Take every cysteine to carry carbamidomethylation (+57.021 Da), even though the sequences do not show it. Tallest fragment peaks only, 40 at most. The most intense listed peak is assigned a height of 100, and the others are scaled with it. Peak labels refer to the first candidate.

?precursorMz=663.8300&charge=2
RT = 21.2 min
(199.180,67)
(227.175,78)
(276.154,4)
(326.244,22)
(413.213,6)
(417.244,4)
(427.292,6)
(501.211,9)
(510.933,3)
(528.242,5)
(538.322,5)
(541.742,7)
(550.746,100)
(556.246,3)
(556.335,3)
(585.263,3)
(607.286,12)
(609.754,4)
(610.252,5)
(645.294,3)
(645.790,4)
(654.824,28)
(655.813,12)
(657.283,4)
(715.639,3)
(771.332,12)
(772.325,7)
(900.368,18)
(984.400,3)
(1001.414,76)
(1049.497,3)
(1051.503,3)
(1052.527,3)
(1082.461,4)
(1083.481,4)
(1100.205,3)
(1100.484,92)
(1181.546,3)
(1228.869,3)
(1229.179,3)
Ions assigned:
| m/z | ion |
|---|---|
| 550.746 | y9 2+ |
| 1100.484 | y9 |
| 227.175 | b2 |
| 1001.414 | y8 |
| 199.180 | a2 |
| 654.824 | parent-H2O 2+ |
| 326.244 | b3 |
| 900.368 | y7 |
| 771.332 | y6 |
| 607.286 | y10 2+ |
| 501.211 | y8 2+ |
| 541.742 | y9-H2O 2+ |
| 413.213 | y3 |
| 427.292 | b4 |
| 528.242 | y4 |
| 538.322 | b5-H2O |
| 657.283 | y5 |
| 276.154 | y2 |
| 1051.503 | b9 |
| 556.335 | b5 |
Peptide call: LIVTENEDHEK [very high, 99%]
PTMs: none
Explained intensity: 88%
Backbone bonds with an ion: 9 of 10
Observed mass: 1325.645 Da
Order not shown by the fragments: E10-K11

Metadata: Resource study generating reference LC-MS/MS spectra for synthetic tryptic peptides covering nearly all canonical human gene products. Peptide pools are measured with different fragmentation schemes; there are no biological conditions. Recorded for this sample: run type: standard. How were the ions fragmented? By HCD. Sample: chemically synthesised peptides.